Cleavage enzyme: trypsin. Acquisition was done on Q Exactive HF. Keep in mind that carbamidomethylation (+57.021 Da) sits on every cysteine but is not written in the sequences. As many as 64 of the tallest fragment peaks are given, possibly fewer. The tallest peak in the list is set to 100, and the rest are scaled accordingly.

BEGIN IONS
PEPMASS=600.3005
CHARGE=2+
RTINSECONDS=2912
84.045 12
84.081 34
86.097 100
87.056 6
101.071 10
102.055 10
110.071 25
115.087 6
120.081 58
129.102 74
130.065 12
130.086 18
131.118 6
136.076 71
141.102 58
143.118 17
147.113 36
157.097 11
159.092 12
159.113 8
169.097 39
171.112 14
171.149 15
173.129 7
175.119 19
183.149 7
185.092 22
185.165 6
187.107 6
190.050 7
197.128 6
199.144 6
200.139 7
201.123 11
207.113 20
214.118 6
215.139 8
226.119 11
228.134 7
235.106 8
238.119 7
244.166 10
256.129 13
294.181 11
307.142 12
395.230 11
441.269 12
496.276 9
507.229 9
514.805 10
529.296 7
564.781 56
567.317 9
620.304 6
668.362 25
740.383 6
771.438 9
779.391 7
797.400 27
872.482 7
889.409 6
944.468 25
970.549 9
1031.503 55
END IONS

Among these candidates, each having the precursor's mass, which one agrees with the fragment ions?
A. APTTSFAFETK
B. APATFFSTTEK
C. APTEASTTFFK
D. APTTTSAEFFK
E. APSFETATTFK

APSFETATTFK, candidate E. Compare the matched b and y ions: 4 for A, 4 for B, 5 for C, 5 for D and 12 for E.

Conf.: 99%
Fragment matches:
- immonium E-H2O, 84.045
- immonium K-NH3, 84.081
- immonium E, 102.055
- immonium F, 120.081
- y1-H2O, 129.102
- y1-NH3, 130.086
- a2, 141.102
- y1, 147.113
- internal PS-CO, 157.097
- b2, 169.097
- internal PS, 185.092
- internal SF-CO, 207.113
- a3, 228.134
- internal SF, 235.106
- b3-H2O, 238.119
- b3, 256.129
- y2, 294.181
- y3, 395.230
- y4, 496.276
- y10^2, 564.781
- y5, 567.317
- y6, 668.362
- y7-H2O, 779.391
- y7, 797.400
- y8, 944.468
- y9, 1031.503